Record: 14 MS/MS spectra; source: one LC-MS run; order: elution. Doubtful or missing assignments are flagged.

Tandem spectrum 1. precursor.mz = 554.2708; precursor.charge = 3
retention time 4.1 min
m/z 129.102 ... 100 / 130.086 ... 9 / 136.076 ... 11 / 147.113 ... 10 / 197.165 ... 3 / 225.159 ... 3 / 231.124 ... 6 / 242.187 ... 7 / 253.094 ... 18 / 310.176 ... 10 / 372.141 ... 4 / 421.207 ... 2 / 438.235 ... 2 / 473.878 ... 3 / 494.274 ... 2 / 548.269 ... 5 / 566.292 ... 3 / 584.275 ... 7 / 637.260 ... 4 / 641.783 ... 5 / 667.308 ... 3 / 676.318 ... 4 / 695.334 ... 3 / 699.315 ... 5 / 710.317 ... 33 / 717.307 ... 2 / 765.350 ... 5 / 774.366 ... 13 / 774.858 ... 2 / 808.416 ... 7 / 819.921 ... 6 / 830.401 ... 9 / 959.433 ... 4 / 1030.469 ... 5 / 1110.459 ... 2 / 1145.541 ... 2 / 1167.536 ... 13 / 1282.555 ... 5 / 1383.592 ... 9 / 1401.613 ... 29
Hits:
* IKHDHAELEQQYK with a sodium ion in place of a proton (+21.982 Da) (unlocalised) (prob. 90%)
Species: Sordaria macrospora | Neutral mass: 1659.791 Da
Matched peaks:
147.113 y1
310.176 y2
438.235 y3
566.292 y4
695.334 y5
808.416 y6
959.433 y7
1030.469 y8
1167.536 y9
584.275 y9(2+)
1282.555 y10
641.783 y10(2+)
710.317 y11(2+)
473.878 y11(3+)
774.366 y12(2+)
242.187 b2
494.274 b4
548.269 b9(2+)
676.318 b11(2+)
129.102 y1-18
130.086 y1-17
421.207 y3-17
1401.613 y11-18
765.350 y12-18(2+)
225.159 b2-17
667.308 b11-18(2+)
253.094 internal-HD
136.076 imm(Y)

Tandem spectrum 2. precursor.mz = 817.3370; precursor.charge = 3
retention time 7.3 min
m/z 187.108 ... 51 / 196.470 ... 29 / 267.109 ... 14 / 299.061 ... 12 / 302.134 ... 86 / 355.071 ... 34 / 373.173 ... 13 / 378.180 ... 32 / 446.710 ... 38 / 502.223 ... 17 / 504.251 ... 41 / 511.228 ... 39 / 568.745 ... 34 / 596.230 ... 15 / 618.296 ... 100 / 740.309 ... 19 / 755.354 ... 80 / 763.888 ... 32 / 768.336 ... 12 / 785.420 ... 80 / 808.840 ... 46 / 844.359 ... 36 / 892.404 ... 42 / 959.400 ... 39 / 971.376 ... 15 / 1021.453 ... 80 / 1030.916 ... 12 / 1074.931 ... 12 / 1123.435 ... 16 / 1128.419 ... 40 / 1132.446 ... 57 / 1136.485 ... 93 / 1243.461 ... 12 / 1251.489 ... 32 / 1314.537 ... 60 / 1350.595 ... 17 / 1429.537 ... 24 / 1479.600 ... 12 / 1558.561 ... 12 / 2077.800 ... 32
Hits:
* SVDAC[Carbamidomethyl]TEAHEVDN[Deamidated]EHHNGANSR (prob. 99%)
Mods: carbamidomethylation on C5 and deamidation on N13 | Calculated mass: 2448.9949 Da | Species: Sordaria macrospora | Neutral mass: 2448.989 Da
Matched peaks:
504.251 y5
618.296 y6
755.354 y7
378.180 y7(2+)
892.404 y8
446.710 y8(2+)
1021.453 y9
511.228 y9(2+)
1136.485 y10
568.745 y10(2+)
1251.489 y11
1350.595 y12
1479.600 y13
740.309 y13(2+)
808.840 y14(2+)
844.359 y15(2+)
959.400 y17(2+)
2077.800 y18
1074.931 y19(2+)
1132.446 y20(2+)
187.108 b2
302.134 b3
373.173 b4
971.376 b9
1314.537 b12
1429.537 b13
502.223 y9-18(2+)
1030.916 y18-17(2+)
1123.435 y20-18(2+)
267.109 internal-HE

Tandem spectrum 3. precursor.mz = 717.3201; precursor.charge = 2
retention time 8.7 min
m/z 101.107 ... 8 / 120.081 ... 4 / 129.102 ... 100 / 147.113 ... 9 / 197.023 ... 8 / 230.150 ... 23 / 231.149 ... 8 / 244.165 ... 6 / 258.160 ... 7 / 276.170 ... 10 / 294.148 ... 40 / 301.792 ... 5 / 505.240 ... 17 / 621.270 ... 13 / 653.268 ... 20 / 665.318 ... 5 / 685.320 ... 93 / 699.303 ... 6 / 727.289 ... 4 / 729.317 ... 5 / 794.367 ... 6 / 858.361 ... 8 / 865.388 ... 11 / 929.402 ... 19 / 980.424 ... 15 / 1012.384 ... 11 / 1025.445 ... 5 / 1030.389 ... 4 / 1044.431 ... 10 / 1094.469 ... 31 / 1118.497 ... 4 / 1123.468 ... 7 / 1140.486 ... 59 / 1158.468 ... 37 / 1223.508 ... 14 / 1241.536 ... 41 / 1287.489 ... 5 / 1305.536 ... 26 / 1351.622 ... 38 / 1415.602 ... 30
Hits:
* KFNDAEVQADM[Oxidation]K and a sodium ion in place of a proton (+21.982 Da), position not fixed by the fragments (prob. 90%)
Species: Sordaria macrospora | Neutral mass: 1432.626 Da
Matched peaks:
147.113 y1
294.148 y2
729.317 y6
858.361 y7
929.402 y8
1044.431 y9
1158.468 y10
1305.536 y11
653.268 y11(2+)
276.170 b2
505.240 b4
1140.486 b10
129.102 y1-18
230.150 y2-64
665.318 y6-64
794.367 y7-64
980.424 y9-64
1094.469 y10-64
1241.536 y11-64
621.270 y11-64(2+)
258.160 b2-18
1123.468 b10-17
101.107 a1
685.320 prec-64(2+)
120.081 imm(F)

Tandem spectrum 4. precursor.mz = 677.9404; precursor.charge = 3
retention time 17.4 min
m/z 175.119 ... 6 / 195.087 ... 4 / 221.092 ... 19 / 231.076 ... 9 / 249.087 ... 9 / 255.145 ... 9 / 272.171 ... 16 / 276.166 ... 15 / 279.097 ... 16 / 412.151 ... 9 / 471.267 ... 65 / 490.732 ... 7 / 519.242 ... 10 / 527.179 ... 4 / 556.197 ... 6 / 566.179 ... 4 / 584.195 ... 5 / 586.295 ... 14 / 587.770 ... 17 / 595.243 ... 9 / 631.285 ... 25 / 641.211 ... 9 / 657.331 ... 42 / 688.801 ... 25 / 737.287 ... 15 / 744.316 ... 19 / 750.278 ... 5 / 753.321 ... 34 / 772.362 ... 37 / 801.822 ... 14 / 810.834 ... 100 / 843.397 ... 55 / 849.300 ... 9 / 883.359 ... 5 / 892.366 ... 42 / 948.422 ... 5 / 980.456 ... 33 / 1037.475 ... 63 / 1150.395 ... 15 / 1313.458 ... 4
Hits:
* [Formyl]-GYYDEDSHGHADADAQPR (prob. 85%)
Mods: formylation on the N-terminus | Calculated mass: 2030.7991 Da | Species: Sordaria macrospora | Neutral mass: 2030.799 Da
Matched peaks:
175.119 y1
272.171 y2
471.267 y4
586.295 y5
657.331 y6
772.362 y7
843.397 y8
980.456 y9
490.732 y9(2+)
1037.475 y10
519.242 y10(2+)
587.770 y11(2+)
631.285 y12(2+)
688.801 y13(2+)
753.321 y14(2+)
810.834 y15(2+)
892.366 y16(2+)
595.243 y16(3+)
249.087 b2
412.151 b3
527.179 b4
255.145 y2-17
744.316 y14-18(2+)
801.822 y15-18(2+)
883.359 y16-18(2+)
231.076 b2-18
221.092 a2
195.087 internal-HG
279.097 internal-YD

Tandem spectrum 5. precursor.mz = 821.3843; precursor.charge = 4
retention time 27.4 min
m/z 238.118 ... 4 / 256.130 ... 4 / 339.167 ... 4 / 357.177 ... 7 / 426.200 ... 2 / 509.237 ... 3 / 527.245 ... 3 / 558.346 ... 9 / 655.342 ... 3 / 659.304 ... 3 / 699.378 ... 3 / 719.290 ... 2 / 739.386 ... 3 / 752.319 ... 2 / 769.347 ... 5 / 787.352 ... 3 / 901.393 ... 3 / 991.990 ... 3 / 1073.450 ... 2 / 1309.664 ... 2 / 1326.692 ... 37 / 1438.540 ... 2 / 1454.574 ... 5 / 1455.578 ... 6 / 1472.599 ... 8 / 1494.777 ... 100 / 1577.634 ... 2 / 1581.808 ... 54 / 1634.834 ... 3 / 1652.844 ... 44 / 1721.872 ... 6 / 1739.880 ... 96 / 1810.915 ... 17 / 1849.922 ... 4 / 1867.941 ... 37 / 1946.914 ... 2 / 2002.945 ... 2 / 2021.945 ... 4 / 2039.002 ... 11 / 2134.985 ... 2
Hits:
* PSATSTNGANGN[Deamidated]GNGNGASASPAPGNLSANDNIRR (prob. 60%)
* PSATSTNGAN[Deamidated]GNGNGNGASASPAPGNLSANDNIRR (prob. 15%)
* PSATSTNGANGNGNGN[Deamidated]GASASPAPGNLSANDNIRR (prob. 10%)
* PSATSTNGANGNGN[Deamidated]GNGASASPAPGNLSANDNIRR (prob. 5%)
The peaks do not settle the modification site.
Species: Sordaria macrospora | Neutral mass: 3281.508 Da
Matched peaks for the leading candidate:
558.346 y4
1326.692 y12
1494.777 y14
1581.808 y15
1652.844 y16
1739.880 y17
1810.915 y18
1867.941 y19
2039.002 y21
256.130 b3
357.177 b4
659.304 b7
787.352 b9
1073.450 b12
1472.599 b17
1309.664 y12-17
739.386 y14-17(2+)
1634.834 y16-18
1721.872 y17-18
1849.922 y19-18
238.118 b3-18
339.167 b4-18
426.200 b5-18
527.245 b6-18
769.347 b9-18
1455.578 b17-17

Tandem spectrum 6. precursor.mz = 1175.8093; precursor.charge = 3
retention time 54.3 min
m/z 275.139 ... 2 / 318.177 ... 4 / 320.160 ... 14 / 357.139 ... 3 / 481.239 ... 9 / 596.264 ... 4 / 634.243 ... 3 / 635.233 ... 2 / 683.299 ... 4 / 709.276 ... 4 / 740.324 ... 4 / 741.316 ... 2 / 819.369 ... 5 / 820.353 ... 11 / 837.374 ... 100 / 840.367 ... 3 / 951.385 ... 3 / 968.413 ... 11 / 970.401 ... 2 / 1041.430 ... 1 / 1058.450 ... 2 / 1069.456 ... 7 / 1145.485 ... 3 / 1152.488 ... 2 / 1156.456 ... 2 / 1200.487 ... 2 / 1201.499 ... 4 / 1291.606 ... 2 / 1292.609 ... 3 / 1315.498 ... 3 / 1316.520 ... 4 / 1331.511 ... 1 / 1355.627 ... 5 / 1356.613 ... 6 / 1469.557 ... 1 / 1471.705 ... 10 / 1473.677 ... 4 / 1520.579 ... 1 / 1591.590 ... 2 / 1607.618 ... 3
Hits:
* GYVM[Oxidation]SDWNAQHTTN[Deamidated]GAANSGMDMTMPGSDYNGK (prob. 30%)
* GYVMSDWNAQHTTNGAAN[Deamidated]SGM[Oxidation]DMTMPGSDYNGK (prob. 25%)
* GYVMSDWNAQHTTNGAAN[Deamidated]SGMDM[Oxidation]TMPGSDYNGK (prob. 10%)
* GYVM[Oxidation]SDWNAQHTTNGAAN[Deamidated]SGMDMTMPGSDYNGK (prob. 5%)
The peaks do not settle the modification site.
Neutral mass: 3524.406 Da
Matched peaks for the leading candidate:
318.177 y3
481.239 y4
596.264 y5
683.299 y6
740.324 y7
837.374 y8
968.413 y9
1069.456 y10
320.160 b3
819.369 y8-18
820.353 y8-17
357.139 internal-PGSD
634.243 internal-PGSDYN

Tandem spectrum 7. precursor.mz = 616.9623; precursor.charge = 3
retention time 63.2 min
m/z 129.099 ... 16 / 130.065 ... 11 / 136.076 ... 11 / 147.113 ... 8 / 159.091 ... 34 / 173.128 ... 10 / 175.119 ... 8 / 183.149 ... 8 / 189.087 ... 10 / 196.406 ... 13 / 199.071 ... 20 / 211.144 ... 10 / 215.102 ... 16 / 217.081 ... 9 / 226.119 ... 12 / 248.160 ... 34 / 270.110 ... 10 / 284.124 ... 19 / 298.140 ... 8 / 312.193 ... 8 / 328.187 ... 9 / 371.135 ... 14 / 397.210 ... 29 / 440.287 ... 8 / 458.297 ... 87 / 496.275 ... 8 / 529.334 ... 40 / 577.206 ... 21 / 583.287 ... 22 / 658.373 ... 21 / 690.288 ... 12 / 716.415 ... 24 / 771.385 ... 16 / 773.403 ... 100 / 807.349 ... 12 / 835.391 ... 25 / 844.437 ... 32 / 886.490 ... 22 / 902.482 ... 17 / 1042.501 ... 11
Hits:
* W[Oxidation]C[Carbamidomethyl]DVLVDTADEAPLTK (prob. 70%)
Neutral mass: 1847.865 Da
Matched peaks:
147.113 y1
248.160 y2
458.297 y4
529.334 y5
658.373 y6
773.403 y7
844.437 y8
577.206 b4
690.288 b5
440.287 y4-18
1042.501 y10-18
183.149 internal-PL-28
189.087 internal-DT-28
199.071 internal-DT-18
211.144 internal-PL
215.102 internal-DV
217.081 internal-DT
298.140 internal-EAP
312.193 internal-PLT
328.187 internal-DVL
159.091 imm(W)

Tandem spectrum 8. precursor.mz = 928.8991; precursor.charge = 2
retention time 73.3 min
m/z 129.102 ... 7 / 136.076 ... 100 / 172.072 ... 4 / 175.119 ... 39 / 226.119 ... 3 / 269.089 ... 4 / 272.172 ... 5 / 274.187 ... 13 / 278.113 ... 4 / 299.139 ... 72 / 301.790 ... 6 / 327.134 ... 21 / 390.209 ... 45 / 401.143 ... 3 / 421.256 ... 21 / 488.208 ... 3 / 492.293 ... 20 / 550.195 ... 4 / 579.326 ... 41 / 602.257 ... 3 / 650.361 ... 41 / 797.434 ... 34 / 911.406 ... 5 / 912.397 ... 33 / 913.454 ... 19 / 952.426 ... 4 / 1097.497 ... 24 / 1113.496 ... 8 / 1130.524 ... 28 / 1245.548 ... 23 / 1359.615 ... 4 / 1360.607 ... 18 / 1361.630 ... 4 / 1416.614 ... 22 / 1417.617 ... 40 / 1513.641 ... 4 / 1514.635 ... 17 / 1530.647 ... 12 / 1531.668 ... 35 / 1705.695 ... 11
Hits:
* YYNGNDW[Dioxidation]DFASAFVR (prob. 90%)
Mods: dioxidation on W7 | Calculated mass: 1855.7802 Da | Species: Sordaria macrospora | Neutral mass: 1855.784 Da
Matched peaks:
175.119 y1
274.187 y2
421.256 y3
492.293 y4
579.326 y5
650.361 y6
797.434 y7
1130.524 y9
1245.548 y10
1359.615 y11
1416.614 y12
1530.647 y13
327.134 b2
390.209 y7-18(2+)
1113.496 y9-17
1513.641 y13-17
299.139 a2
172.072 internal-NG
278.113 internal-YN
401.143 internal-NGND
136.076 imm(Y)

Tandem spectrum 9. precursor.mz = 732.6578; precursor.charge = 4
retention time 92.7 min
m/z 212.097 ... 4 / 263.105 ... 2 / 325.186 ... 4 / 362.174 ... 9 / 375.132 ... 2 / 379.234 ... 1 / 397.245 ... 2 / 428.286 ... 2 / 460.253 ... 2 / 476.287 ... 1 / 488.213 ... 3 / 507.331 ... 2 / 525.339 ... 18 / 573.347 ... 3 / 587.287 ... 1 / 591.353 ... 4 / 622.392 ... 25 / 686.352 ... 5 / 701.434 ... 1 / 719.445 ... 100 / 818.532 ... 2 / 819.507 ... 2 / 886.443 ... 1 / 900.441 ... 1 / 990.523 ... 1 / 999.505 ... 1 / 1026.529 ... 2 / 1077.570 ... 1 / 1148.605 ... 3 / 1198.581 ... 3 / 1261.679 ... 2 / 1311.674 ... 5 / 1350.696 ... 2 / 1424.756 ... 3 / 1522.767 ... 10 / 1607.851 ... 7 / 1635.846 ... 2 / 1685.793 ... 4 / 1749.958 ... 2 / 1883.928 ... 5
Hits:
* VVM[Dioxidation]PNIYASNGLIHAVDGILVPPPPALK (prob. 40%)
Neutral mass: 2926.602 Da
Matched peaks:
428.286 y4
525.339 y5
622.392 y6
719.445 y7
362.174 b3
686.352 b6
1883.928 b18
263.105 internal-VM[Dioxidation]
325.186 internal-PNI
375.132 internal-M[Dioxidation]PN
379.234 internal-PPAL
460.253 internal-PPPPA
476.287 internal-PPPAL
488.213 internal-M[Dioxidation]PNI

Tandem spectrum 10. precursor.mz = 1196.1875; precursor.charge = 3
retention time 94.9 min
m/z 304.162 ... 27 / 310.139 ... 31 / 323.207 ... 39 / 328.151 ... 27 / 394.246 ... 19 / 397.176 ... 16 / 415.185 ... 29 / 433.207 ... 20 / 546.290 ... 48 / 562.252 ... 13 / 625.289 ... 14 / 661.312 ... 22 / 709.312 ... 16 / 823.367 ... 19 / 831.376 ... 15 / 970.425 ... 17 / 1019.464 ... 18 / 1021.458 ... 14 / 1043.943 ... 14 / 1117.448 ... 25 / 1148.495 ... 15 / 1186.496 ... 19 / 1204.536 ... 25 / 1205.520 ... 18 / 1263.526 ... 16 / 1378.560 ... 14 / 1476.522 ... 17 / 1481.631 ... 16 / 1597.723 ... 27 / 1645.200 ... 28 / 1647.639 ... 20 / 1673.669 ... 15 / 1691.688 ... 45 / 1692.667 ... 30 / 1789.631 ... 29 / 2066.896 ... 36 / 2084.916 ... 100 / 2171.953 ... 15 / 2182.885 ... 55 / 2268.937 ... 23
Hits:
* TVPTESFFNFFSPPKAPTDDDESTTS[Phospho]DIEER (prob. 45%)
* TVPTESFFNFFSPPKAPTDDDESTT[Phospho]SDIEER (prob. 30%)
* TVPTESFFNFFSPPKAPTDDDES[Phospho]TTSDIEER (prob. 5%)
* TVPTESFFNFFSPPKAPTDDDEST[Phospho]TSDIEER (prob. 5%)
The peaks do not settle the modification site.
Species: Sordaria macrospora | Neutral mass: 3585.541 Da
Matched peaks for the leading candidate:
304.162 y2
433.207 y3
546.290 y4
661.312 y5
1117.448 y9
1476.522 y12
1789.631 y15
2182.885 y19
1645.200 y28(2+)
415.185 y3-18
831.376 y7-98
1019.464 y9-98
1148.495 y10-98
1263.526 y11-98
1378.560 y12-98
1691.688 y15-98
2084.916 y19-98
2171.953 y20-98
310.139 internal-PTE-18
323.207 internal-PPK
328.151 internal-PTE
394.246 internal-PPKA
562.252 internal-PTESF

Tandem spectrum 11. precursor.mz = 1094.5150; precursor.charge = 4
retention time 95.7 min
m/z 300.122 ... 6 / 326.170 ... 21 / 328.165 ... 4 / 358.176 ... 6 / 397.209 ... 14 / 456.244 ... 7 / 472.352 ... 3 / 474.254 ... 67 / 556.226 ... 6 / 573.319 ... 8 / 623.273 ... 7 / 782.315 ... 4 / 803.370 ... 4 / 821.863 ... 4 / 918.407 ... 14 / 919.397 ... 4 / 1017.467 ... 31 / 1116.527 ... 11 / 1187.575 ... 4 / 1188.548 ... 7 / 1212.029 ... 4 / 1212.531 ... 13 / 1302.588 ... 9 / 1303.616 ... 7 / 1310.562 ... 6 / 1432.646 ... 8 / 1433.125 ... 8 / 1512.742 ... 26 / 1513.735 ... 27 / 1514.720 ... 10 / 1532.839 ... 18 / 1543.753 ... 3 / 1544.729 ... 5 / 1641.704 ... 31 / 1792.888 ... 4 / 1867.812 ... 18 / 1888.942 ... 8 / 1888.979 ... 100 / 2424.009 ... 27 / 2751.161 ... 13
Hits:
* DLQHEPDRQS[Phospho]ILEPEPEAEEPVMLPLDAVVDDDVPTEK (prob. 80%)
Neutral mass: 4374.031 Da
Matched peaks:
474.254 y4
573.319 y5
803.370 y7
918.407 y8
1017.467 y9
1116.527 y10
1187.575 y11
1302.588 y12
1512.742 y14
623.273 b5
1641.704 b13
1867.812 b15
1212.029 b20(2+)
456.244 y4-18
1188.548 b10-98
1543.753 b13-98
326.170 internal-EPV
328.165 internal-PVM
1513.735 y14 M+1

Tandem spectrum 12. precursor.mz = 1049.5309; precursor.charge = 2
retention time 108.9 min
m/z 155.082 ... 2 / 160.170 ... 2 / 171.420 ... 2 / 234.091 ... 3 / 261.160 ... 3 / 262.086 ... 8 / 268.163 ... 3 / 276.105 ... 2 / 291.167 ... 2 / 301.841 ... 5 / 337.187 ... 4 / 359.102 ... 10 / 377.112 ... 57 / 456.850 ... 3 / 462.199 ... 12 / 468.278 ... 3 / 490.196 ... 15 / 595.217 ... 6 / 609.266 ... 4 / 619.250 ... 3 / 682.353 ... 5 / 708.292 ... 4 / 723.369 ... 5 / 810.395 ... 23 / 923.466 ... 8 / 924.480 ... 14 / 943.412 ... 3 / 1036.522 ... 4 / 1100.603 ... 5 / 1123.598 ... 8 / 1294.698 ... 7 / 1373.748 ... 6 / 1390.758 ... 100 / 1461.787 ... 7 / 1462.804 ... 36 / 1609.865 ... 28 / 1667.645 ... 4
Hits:
* C[Carbamidomethyl]TDIFAPGLSILSTW[Dioxidation]IGSK (prob. 85%)
Mods: carbamidomethylation on C1 and dioxidation on W15 | Calculated mass: 2097.0452 Da | Species: Sordaria macrospora | Neutral mass: 2097.047 Da
Matched peaks:
291.167 y3
723.369 y6
810.395 y7
1123.598 y10
1390.758 y13
1461.787 y14
262.086 b2
377.112 b3
490.196 b4
708.292 b6
1373.748 y13-17
359.102 b3-18
619.250 b5-18
234.091 a2
462.199 a4
155.082 internal-PG
261.160 internal-IF
268.163 internal-PGL
468.278 internal-PGLSI

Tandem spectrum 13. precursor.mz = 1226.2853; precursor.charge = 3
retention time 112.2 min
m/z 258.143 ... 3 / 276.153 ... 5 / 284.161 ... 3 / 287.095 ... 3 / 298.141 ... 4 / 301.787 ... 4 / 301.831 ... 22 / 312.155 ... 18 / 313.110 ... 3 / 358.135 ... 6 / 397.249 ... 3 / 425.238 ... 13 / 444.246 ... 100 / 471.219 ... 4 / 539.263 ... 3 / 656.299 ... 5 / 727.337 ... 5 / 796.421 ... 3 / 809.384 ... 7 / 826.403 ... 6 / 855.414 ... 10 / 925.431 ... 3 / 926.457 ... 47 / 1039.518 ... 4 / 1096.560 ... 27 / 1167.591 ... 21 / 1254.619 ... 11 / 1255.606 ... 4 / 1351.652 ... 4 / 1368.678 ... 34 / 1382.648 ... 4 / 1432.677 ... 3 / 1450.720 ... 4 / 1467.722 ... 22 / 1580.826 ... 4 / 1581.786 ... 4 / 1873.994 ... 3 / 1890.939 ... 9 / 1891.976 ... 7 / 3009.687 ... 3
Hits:
* DGNAINAAVQNVVDLYGAPDVLVNSAGIAD[Dehydrated]SNIPAEK (prob. 30%)
* DGNAINAAVQNVVDLYGAPDVLVNSAGIADS[Dehydrated]NIPAEK (prob. 5%)
The peaks do not settle the modification site.
Neutral mass: 3675.834 Da
Matched peaks for the leading candidate:
276.153 y2
444.246 y4
855.414 y8
926.457 y9
1096.560 y11
1254.619 y13
1368.678 y14
1467.722 y15
1580.826 y16
1891.976 y19
287.095 b3
358.135 b4
471.219 b5
656.299 b7
727.337 b8
826.403 b9
1167.591 b12
258.143 y2-18
1351.652 y14-17
1450.720 y15-17
809.384 b9-17
298.141 internal-PAE
312.155 internal-PDV
425.238 internal-PDVL

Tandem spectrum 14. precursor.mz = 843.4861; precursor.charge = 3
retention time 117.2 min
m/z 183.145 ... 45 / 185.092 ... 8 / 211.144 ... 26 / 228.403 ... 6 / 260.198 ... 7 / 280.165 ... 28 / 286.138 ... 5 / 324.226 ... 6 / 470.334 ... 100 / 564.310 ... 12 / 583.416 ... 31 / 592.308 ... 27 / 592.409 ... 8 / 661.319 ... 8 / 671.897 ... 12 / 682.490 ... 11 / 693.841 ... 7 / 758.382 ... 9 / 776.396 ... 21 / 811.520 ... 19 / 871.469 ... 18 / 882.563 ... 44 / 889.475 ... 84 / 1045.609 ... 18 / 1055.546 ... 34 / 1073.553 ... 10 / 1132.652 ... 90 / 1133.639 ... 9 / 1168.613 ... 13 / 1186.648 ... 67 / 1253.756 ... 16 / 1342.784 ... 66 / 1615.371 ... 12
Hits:
* GPVD[Dehydrated]GAIPSIPSIPISYAEVLPILK (prob. 85%)
Mods: dehydration on D4 | Calculated mass: 2527.4302 Da | Species: Sordaria macrospora | Neutral mass: 2527.436 Da
Matched peaks:
260.198 y2
470.334 y4
583.416 y5
682.490 y6
811.520 y7
882.563 y8
1045.609 y9
1132.652 y10
1342.784 y12
671.897 y12(2+)
592.308 b7
776.396 b9
889.475 b10
1073.553 b12
1186.648 b13
758.382 b9-18
871.469 b10-18
1055.546 b12-18
1168.613 b13-18
564.310 a7
185.092 internal-PS
211.144 internal-IP
324.226 internal-IPI
661.319 internal-PISYAE

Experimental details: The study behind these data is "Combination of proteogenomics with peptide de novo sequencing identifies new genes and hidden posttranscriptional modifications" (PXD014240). The sample material stems from Sordaria macrospora. Experimental condition: strain: R19027 (wild type); genotype: wild type; genome: PRJNA391581; material: mycelium; time: 7 days; medium: BMM liquid medium; method: trypsin digestion, pH 8. Proteins were cut into peptides with trypsin.